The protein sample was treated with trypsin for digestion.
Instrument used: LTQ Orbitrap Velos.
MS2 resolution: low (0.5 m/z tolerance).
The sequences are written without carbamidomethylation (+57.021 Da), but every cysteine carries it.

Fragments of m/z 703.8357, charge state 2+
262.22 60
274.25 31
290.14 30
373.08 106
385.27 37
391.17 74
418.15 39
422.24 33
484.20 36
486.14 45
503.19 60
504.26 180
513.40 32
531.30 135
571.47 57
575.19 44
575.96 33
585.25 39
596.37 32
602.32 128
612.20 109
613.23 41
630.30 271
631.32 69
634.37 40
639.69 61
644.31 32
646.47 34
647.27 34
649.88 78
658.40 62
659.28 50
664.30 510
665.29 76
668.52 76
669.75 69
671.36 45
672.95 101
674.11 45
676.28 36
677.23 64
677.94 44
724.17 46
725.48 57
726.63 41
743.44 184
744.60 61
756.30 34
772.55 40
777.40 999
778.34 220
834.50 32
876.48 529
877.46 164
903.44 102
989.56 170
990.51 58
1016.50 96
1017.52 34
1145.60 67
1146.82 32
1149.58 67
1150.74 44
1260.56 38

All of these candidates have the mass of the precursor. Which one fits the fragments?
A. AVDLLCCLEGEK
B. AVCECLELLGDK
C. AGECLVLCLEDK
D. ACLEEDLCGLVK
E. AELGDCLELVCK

C, that is, AGECLVLCLEDK.

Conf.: 99%
Fragment matches:
| m/z | ion |
|---|---|
| 262.22 | y2 |
| 391.17 | y3 |
| 418.15 | b4 |
| 503.19 | a5 |
| 504.26 | y4 |
| 531.30 | b5 |
| 602.32 | a6 |
| 612.20 | b6-H2O |
| 613.23 | b6-H2O isotope |
| 630.30 | b6 |
| 631.32 | b6 isotope |
| 664.30 | y5 |
| 665.29 | y5 isotope |
| 725.48 | b7-H2O |
| 743.44 | b7 |
| 744.60 | b7 isotope |
| 777.40 | y6 |
| 778.34 | y6 isotope |
| 876.48 | y7 |
| 877.46 | y7 isotope |
| 903.44 | b8 |
| 989.56 | y8 |
| 990.51 | y8 isotope |
| 1016.50 | b9 |
| 1017.52 | b9 isotope |
| 1145.60 | b10 |
| 1149.58 | y9 |
| 1150.74 | y9 isotope |
| 1260.56 | b11 |